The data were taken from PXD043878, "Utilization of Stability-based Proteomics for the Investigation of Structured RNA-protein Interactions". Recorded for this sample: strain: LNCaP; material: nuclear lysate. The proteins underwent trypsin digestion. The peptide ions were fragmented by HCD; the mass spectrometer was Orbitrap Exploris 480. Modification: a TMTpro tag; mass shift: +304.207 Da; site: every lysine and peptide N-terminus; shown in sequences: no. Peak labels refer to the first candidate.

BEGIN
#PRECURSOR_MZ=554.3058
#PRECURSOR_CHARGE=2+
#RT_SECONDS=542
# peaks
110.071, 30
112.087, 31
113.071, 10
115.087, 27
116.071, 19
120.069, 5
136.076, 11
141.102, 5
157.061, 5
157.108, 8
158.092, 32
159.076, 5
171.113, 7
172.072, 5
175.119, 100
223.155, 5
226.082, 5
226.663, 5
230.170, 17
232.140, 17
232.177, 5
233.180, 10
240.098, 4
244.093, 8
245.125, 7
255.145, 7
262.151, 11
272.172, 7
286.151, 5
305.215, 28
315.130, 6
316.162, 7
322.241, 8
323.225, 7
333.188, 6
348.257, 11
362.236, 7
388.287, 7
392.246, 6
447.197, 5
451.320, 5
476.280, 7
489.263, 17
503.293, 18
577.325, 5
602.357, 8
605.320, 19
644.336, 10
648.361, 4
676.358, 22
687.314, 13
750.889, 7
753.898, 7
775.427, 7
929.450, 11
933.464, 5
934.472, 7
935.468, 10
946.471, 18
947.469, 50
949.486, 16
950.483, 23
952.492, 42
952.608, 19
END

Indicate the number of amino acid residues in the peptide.
It has 8 residues.

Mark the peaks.
  175.119 y(1)
  262.151 y(2)
  333.188 y(3)
  503.293 y(5)
  362.236 b(1)
  476.280 b(2)
  605.320 b(3)
  676.358 b(4)
  775.427 b(5)
  157.108 y(1)-H2O
  158.092 y(1)-NH3
  245.125 y(2)-NH3
  316.162 y(3)-NH3
  577.325 a(3)
  648.361 a(4)
  315.130 int(NEA)
  112.087 imm. R-NH3
  305.215 cleaved tag

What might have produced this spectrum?
GNEAVASR [0.99]